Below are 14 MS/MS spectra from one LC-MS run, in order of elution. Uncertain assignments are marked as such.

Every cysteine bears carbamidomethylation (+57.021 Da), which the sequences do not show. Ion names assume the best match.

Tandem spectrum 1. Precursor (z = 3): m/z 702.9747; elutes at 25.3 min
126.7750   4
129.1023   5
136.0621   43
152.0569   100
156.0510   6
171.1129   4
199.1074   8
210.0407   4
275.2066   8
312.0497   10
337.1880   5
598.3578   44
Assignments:
* 129.10 = y1-H2O
* 171.11 = a2
* 199.11 = b2
* 275.21 = y2
* 598.36 = y5
Call: TPSPKEEDEEAES[Phospho]PPEKK
Probability correct: 0.35
Competing matches: TPS[Phospho]PKEEDEEAESPPEKK - 0.20

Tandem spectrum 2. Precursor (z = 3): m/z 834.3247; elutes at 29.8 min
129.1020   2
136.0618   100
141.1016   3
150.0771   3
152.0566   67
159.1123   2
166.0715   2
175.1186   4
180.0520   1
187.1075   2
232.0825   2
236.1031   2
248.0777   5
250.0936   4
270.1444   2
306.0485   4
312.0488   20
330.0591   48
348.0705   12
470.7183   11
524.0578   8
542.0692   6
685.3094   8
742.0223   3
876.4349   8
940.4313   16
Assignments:
* 159.11 = a2
* 175.12 = y1
* 187.11 = b2
* 270.14 = b3-H2O
* 470.72 = y8^2+
* 685.31 = y5
* 876.43 = y8-CH4SO
* 940.43 = y8
Call: VSTGDTSPCGTEDSS[Phospho]PASPM[Oxidation]HER
Probability correct: 0.30
Competing matches: VSTGDTS[Phospho]PCGTEDSSPASPM[Oxidation]HER - 0.20; VSTGDTSPCGTEDS[Phospho]SPASPM[Oxidation]HER - 0.05

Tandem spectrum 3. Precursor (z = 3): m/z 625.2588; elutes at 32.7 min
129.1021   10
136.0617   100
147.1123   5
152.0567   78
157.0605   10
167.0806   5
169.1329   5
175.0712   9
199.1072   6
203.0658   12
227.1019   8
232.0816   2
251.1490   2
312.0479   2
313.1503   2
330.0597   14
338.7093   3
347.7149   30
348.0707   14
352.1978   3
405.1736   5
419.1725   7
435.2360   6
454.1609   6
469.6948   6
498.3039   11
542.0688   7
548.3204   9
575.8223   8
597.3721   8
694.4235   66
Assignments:
* 129.10 = y1-H2O
* 147.11 = y1
* 175.07 = a2
* 203.07 = b2
* 338.71 = y6-H2O^2+
* 347.71 = y6^2+
* 352.20 = internal THL
* 435.24 = internal PVTH
* 498.30 = y4
* 548.32 = internal PVTHL
* 597.37 = y5
* 694.42 = y6
Call: SDDSKSS[Phospho]S[Phospho]PEPVTHLK
Probability correct: 0.25
Competing matches: SDDS[Phospho]KSSS[Phospho]PEPVTHLK - 0.25; SDDSKS[Phospho]SS[Phospho]PEPVTHLK - 0.20; SDDS[Phospho]KSS[Phospho]SPEPVTHLK - 0.05

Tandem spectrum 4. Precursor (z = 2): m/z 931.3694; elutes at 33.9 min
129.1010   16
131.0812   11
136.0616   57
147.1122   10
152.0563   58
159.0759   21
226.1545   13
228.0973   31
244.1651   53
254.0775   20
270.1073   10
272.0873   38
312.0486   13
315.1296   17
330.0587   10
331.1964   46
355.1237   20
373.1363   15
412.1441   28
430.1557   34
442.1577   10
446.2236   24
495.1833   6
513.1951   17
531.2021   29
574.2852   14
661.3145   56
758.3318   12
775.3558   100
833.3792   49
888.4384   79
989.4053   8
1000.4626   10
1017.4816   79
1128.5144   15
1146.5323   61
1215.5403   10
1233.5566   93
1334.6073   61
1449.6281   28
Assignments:
* 129.10 = y1-H2O
* 131.08 = a2
* 147.11 = y1
* 159.08 = b2
* 226.15 = y2-H2O
* 228.10 = b3-H3PO4
* 244.17 = y2
* 315.13 = b4-H3PO4
* 331.20 = y3
* 430.16 = b5-H3PO4
* 446.22 = y4
* 531.20 = b6-H3PO4
* 574.29 = y5
* 661.31 = y6
* 758.33 = y7-NH3
* 775.36 = y7
* 888.44 = y8
* 989.41 = b10-H3PO4
* 1000.46 = y9-NH3
* 1017.48 = y9
* 1128.51 = y10-H2O
* 1146.53 = y10
* 1215.54 = y11-H2O
* 1233.56 = y11
* 1334.61 = y12
* 1449.63 = y13
Call: SAS[Phospho]SDTSEELNSQDSPK
Probability correct: 0.85
Competing matches: SASS[Phospho]DTSEELNSQDSPK - 0.10
Bond coverage: 14 of 16 | Protein match: Na(+)/H(+) exchange regulatory cofactor NHE-RF1 (Nherf1, P70441)

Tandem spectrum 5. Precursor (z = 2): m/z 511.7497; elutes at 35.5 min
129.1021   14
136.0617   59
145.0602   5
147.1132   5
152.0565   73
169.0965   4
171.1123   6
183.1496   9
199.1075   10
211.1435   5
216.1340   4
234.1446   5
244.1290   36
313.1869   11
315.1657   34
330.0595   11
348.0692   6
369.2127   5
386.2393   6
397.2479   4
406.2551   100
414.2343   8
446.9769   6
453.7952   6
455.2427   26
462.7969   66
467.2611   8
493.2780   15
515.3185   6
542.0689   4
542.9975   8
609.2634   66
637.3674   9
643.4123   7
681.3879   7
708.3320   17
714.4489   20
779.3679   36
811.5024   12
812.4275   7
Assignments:
* 129.10 = y1-H2O
* 145.06 = b2
* 147.11 = y1
* 216.13 = a3
* 244.13 = b3
* 313.19 = y3-H3PO4
* 315.17 = b4
* 369.21 = internal AVPT
* 386.24 = a5
* 414.23 = b5
* 493.28 = b6-H2O
* 609.26 = y5
* 681.39 = y7-H3PO4
* 708.33 = y6
* 779.37 = y7
Call: SGVAVPTS[Phospho]PK
Probability correct: 0.95
Competing matches: none close
Bond coverage: 5 of 9 | Protein match: Programmed cell death protein 4 (Pdcd4, Q61823)

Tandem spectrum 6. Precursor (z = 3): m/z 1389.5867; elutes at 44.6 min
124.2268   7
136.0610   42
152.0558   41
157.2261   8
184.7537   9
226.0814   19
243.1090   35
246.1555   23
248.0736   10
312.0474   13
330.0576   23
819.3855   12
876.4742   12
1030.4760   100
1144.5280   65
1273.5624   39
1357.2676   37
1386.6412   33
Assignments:
* 226.08 = b2-NH3
* 243.11 = b2
* 246.16 = y2
* 819.39 = y7
* 1030.48 = y9
* 1144.53 = y10
* 1273.56 = y11
* 1386.64 = y12
Call: NQATS[Phospho]ASSEKDNDDDQSDKGTYTIELENPNSEEVEAR
Probability correct: 0.10
Competing matches: NQATSAS[Phospho]SEKDNDDDQSDKGTYTIELENPNSEEVEAR - 0.10; NQATSASS[Phospho]EKDNDDDQSDKGTYTIELENPNSEEVEAR - 0.10; NQATSASSEKDNDDDQS[Phospho]DKGTYTIELENPNSEEVEAR - 0.10

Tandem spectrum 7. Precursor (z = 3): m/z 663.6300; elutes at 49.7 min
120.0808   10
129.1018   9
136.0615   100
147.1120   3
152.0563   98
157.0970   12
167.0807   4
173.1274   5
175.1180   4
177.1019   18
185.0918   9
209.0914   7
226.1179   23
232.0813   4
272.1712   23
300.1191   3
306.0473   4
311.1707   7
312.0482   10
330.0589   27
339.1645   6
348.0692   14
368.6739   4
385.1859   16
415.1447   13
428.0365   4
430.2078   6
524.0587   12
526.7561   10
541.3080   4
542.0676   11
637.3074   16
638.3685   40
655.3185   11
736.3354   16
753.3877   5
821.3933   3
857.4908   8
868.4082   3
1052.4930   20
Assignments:
* 120.08 = immonium F
* 175.12 = y1
* 209.09 = b2-NH3
* 226.12 = b2
* 272.17 = y2
* 300.12 = internal PSD
* 368.67 = y6^2+
* 415.14 = internal PSDD
* 430.21 = b4
* 526.76 = y10-H3PO4^2+
* 541.31 = y5-H3PO4
* 637.31 = b6-H2O
* 655.32 = b6
* 736.34 = y6
* 753.39 = y7-H3PO4
* 821.39 = b8-H2O
* 868.41 = y8-H3PO4
* 1052.49 = y10-H3PO4
Call: QPGFPQPSPSDDPSLS[Phospho]PR
Probability correct: 0.85
Competing matches: QPGFPQPSPSDDPS[Phospho]LSPR - 0.15
Bond coverage: 6 of 17 | Protein match: Protein phosphatase 1 regulatory subunit 14A (Ppp1r14a, Q91VC7)

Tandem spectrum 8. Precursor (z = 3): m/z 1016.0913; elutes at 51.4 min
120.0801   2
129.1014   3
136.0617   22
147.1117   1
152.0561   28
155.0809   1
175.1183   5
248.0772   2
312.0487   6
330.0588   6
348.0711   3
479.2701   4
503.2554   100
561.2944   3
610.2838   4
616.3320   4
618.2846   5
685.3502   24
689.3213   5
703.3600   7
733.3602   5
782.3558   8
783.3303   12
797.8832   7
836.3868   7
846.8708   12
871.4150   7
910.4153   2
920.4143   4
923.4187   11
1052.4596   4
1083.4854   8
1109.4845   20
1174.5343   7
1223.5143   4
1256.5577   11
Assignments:
* 120.08 = immonium F
* 155.08 = internal PG
* 175.12 = y1
* 479.27 = b5-H3PO4
* 503.26 = y5
* 610.28 = b11-H3PO4^2+
* 616.33 = b6-H3PO4
* 618.28 = y6
* 689.32 = y7
* 782.36 = b14-H3PO4^2+
* 783.33 = b7-H3PO4
* 836.39 = y8
* 846.87 = b15-H3PO4^2+
* 920.41 = b16-H3PO4^2+
* 923.42 = y9
* 1052.46 = y10
* 1083.49 = y20^2+
* 1109.48 = y11
* 1223.51 = b22-H3PO4^2+
* 1256.56 = y12
Call: GS[Phospho]PVRHS[Phospho]PPELSQEEFGESFADPGSSR
Probability correct: 0.95
Competing matches: none close
Bond coverage: 10 of 26 | Protein match: Protein transport protein Sec16A (Sec16a, E9QAT4)

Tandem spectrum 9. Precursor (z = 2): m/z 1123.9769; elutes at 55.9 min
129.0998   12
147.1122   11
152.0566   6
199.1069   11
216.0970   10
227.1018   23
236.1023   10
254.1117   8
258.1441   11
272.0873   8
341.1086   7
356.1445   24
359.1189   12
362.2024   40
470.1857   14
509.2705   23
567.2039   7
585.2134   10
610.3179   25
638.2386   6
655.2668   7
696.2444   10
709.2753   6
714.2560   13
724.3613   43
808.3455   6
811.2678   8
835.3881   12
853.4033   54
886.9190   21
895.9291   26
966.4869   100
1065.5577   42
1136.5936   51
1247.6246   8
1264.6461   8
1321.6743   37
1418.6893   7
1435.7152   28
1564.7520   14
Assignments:
* 147.11 = y1
* 199.11 = internal PE-CO
* 216.10 = internal NT
* 227.10 = internal PE
* 258.14 = y2-NH3
* 272.09 = b3-H2O
* 356.14 = internal PEE
* 359.12 = b4-H3PO4
* 362.20 = y3
* 470.19 = internal PEEN
* 509.27 = y4
* 585.21 = b6-H3PO4
* 610.32 = y5
* 655.27 = internal PEENGQ
* 714.26 = b7-H3PO4
* 724.36 = y6
* 835.39 = y7-H2O
* 853.40 = y7
* 886.92 = y16-H2O^2+
* 895.93 = y16^2+
* 966.49 = y8
* 1065.56 = y9
* 1136.59 = y10
* 1247.62 = y11-NH3
* 1264.65 = y11
* 1321.67 = y12
* 1418.69 = y13-NH3
* 1435.72 = y13
* 1564.75 = y14
Call: SDSS[Phospho]PEENGQAVLENTFSQK
Probability correct: 0.75
Competing matches: SDS[Phospho]SPEENGQAVLENTFSQK - 0.20
Protein match: Golgb1 protein (Golgb1, B2RWW2)

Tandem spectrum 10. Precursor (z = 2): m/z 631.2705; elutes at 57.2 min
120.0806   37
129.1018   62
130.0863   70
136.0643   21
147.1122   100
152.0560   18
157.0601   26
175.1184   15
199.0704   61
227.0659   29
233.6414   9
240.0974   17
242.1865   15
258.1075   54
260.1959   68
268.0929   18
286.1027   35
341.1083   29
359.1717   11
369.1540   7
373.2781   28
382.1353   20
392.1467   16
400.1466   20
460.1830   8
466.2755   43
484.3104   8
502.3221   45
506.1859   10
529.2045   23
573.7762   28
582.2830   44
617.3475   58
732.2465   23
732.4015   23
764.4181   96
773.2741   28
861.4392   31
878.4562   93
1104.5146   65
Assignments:
* 120.08 = immonium F
* 129.10 = y1-H2O
* 130.09 = y1-NH3
* 147.11 = y1
* 157.06 = b2-H3PO4
* 242.19 = y2-H2O
* 260.20 = y2
* 286.10 = b3-H3PO4
* 373.28 = y3
* 392.15 = internal FDE
* 400.15 = b4-H3PO4
* 484.31 = y4-H2O
* 502.32 = y4
* 506.19 = internal ENFD
* 582.28 = precursor-H3PO4^2+
* 617.35 = y5
* 764.42 = y6
* 861.44 = y7-NH3
* 878.46 = y7
Call: SS[Phospho]ENFDELLK
Probability correct: 0.70
Competing matches: S[Phospho]SENFDELLK - 0.30
Protein match: Cellular retinoic acid-binding protein 1 (Crabp1, P62965)

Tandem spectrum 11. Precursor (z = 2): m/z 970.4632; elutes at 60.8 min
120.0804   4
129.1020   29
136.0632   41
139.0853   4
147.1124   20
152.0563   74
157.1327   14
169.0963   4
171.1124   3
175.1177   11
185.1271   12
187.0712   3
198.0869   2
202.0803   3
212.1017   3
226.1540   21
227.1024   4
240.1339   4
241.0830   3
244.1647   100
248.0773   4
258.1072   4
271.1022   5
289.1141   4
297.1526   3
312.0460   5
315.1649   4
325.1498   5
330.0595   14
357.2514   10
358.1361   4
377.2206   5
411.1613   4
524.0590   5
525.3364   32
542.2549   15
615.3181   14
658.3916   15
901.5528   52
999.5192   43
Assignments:
* 129.10 = y1-H2O
* 147.11 = y1
* 157.13 = a2
* 169.10 = internal PA
* 185.13 = b2
* 202.08 = internal SGG
* 226.15 = y2-H2O
* 244.16 = y2
* 289.11 = internal SGGS
* 315.16 = internal GGSI
* 357.25 = y3
* 525.34 = y5
* 542.25 = b7-H3PO4
* 901.55 = y9-H3PO4
* 999.52 = y9
Call: ALS[Phospho]SGGSITSPPLS[Phospho]PALPK
Probability correct: 0.35
Competing matches: ALSS[Phospho]GGSITSPPLS[Phospho]PALPK - 0.25; ALSSGGS[Phospho]ITSPPLS[Phospho]PALPK - 0.20; ALSSGGSITS[Phospho]PPLS[Phospho]PALPK - 0.10
Protein match: GRB10-interacting GYF protein 2 (Gigyf2, Q6Y7W8)

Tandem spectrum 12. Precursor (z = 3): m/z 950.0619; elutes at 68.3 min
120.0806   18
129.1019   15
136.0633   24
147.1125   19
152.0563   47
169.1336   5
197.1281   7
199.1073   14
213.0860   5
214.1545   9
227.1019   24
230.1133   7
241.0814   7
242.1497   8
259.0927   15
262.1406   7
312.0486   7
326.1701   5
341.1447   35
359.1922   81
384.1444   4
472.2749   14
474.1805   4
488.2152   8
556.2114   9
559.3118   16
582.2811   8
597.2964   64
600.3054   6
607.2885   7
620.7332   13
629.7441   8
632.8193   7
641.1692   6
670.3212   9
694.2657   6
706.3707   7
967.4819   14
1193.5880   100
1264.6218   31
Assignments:
* 120.08 = immonium F
* 129.10 = y1-H2O
* 147.11 = y1
* 199.11 = internal PE-CO
* 213.09 = internal PD
* 214.15 = a2
* 227.10 = internal PE
* 230.11 = internal TQ
* 241.08 = internal EE-H2O
* 242.15 = b2
* 259.09 = internal EE
* 262.14 = y2
* 326.17 = b3-NH3
* 341.14 = internal PEN
* 359.19 = y3
* 472.27 = y4
* 474.18 = internal TQED
* 488.22 = internal PENF
* 559.31 = y5
* 582.28 = b5-H2O
* 597.30 = y10^2+
* 600.31 = b5
* 632.82 = y11^2+
* 706.37 = y6
* 967.48 = y8
* 1193.59 = y10
* 1264.62 = y11
Call: QITQEDDDS[Phospho]DEEVAPENFFSLPDK
Probability correct: 0.85
Competing matches: none close
Bond coverage: 11 of 23 | Protein match: Papillary Renal Cell carcinoma (Translocation-associated) (Prcc, Q9EQC8)

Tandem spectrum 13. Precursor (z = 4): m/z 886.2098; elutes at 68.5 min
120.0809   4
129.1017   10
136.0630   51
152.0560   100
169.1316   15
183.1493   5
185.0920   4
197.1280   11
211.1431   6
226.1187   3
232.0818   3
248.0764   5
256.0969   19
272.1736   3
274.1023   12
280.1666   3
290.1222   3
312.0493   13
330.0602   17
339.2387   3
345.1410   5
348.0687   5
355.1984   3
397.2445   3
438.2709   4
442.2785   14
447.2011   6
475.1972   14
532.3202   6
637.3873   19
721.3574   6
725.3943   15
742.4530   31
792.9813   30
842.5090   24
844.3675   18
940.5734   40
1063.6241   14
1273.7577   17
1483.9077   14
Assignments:
* 183.15 = internal PI-CO
* 197.13 = internal PV
* 211.14 = internal PI
* 256.10 = b3-H2O
* 274.10 = b3
* 339.24 = internal PLK
* 345.14 = b4
* 397.24 = internal PVVT
* 442.28 = y4
* 475.20 = internal PS[Phospho]PI
* 532.32 = y10^2+
* 637.39 = y12^2+
* 721.36 = b8-H3PO4
* 725.39 = y7
* 742.45 = y14^2+
* 792.98 = y15^2+
* 842.51 = y16^2+
* 940.57 = y18^2+
* 1063.62 = y10
* 1273.76 = y12
* 1483.91 = y14
Call: DSAAPS[Phospho]PIPASDSLSADPVVTPLPLPLKPGEPGLR
Probability correct: 0.65
Competing matches: DSAAPSPIPASDSLS[Phospho]ADPVVTPLPLPLKPGEPGLR - 0.10; DSAAPSPIPASDS[Phospho]LSADPVVTPLPLPLKPGEPGLR - 0.10; DSAAPSPIPAS[Phospho]DSLSADPVVTPLPLPLKPGEPGLR - 0.05
Protein match: FK506-binding protein 15 (Fkbp15, Q6P9Q6)

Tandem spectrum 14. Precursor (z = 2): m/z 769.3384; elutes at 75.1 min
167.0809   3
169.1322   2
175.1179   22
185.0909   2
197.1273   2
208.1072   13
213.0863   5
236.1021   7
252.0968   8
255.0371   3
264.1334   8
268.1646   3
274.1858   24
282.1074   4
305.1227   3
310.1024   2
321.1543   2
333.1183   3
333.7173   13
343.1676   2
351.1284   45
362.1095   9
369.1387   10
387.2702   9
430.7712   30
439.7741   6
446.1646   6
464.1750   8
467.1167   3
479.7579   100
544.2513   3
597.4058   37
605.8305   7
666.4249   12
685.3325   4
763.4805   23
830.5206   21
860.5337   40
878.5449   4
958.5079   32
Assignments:
* 175.12 = y1
* 185.09 = internal PD-CO
* 213.09 = internal PD
* 255.04 = internal SS[Phospho]
* 274.19 = y2
* 333.72 = y6-H3PO4^2+
* 362.11 = internal PPS[Phospho]
* 387.27 = y3
* 430.77 = y8-H3PO4^2+
* 467.12 = internal SS[Phospho]PD
* 479.76 = y8^2+
* 597.41 = y5
* 666.42 = y6-H3PO4
* 685.33 = internal PPS[Phospho]PLL
* 763.48 = y7-H3PO4
* 860.53 = y8-H3PO4
* 958.51 = y8
Call: [Acetyl]-ASS[Phospho]PDPPS[Phospho]PLLVR
Probability correct: 0.65
Competing matches: [Acetyl]-AS[Phospho]SPDPPS[Phospho]PLLVR - 0.30

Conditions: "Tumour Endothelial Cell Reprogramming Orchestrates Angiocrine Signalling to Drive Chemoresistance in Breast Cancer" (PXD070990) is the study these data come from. The sample material stems from Mus musculus. Recorded for this sample: strain: MMTV-PyMT tumour-derived cancer cells; material: cultured tumour epithelial cells; time: 2 days; extract: phosphopeptides (TiO2 enrichment). The sample was digested using trypsin. Spectrometer: Q Exactive.